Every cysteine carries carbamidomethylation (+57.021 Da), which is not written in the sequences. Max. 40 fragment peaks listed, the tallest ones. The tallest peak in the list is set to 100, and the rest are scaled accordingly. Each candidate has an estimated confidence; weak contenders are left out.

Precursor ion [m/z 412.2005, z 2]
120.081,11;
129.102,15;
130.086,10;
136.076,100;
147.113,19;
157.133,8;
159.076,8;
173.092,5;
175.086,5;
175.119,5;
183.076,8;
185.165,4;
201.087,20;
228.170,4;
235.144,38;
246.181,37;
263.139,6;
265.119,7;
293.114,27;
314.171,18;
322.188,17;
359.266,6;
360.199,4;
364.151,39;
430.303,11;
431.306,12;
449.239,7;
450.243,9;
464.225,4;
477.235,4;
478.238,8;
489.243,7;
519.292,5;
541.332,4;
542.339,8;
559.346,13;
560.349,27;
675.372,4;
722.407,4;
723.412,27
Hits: {"DAVTDFR": "75%", "LASDDFR": "15%"}
Another sequence also explains some of the peaks.
Neutral mass: 822.386 Da
Peak assignments, assuming the first:
120.081 → immonium F
159.076 → a2
175.119 → y1
322.188 → y2
Likely co-fragmented peptide: VYEAIVK, charge 2, m/z 411.24; its peaks: y1 147.113, y2 246.181, b2 263.139, y3 359.266, y4 430.303, y5 559.346, b6 675.372, y6 722.407

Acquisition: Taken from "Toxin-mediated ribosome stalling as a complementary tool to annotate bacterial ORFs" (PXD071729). Taxonomy: Mycobacterium tuberculosis H37Rv. The study uses induction of the ribosome-stalling toxin VapC4 in Mycobacterium tuberculosis to find newly synthesized proteins and help annotate open reading frames. A vapC4 expression plasmid was induced (or not) with anhydrotetracycline in a parental strain and a vapBC4 deletion strain, and nascent proteins were labelled and enriched. Cleaved with trypsin. Spectra from Orbitrap Eclipse.